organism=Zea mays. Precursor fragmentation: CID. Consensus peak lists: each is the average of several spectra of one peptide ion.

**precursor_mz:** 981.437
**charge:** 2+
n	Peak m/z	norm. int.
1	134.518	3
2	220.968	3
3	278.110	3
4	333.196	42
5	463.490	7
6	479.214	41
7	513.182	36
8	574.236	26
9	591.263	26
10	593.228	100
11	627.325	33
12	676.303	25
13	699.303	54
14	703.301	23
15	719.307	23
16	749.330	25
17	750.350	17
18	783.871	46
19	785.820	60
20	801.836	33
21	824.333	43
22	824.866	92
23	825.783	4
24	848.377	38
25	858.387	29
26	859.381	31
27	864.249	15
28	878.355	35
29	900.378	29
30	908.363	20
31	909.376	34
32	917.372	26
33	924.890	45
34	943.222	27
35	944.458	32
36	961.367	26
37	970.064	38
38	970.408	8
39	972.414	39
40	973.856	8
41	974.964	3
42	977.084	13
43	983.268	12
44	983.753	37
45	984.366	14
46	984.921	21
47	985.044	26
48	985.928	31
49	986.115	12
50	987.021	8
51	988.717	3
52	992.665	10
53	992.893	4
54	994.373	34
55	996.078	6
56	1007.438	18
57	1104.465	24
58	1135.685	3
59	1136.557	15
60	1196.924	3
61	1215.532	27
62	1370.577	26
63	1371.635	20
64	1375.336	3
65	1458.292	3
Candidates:
1. WQYDHKPEEGTEEWK, probability 0.99
Chemical formula: C89H120N22O29
Explained intensity: 33%
Matched peaks:
333.196 y2
574.236 y4-NH3
591.263 y4
593.228 b4
676.303 y11-H2O²⁺
749.330 y6
824.333 y13²⁺
858.387 b6
859.381 b6+i
878.355 y7
908.363 b14²⁺
972.414 prec-H2O²⁺
1007.438 y8
1104.465 y9
1215.532 y10-NH3
1371.635 b11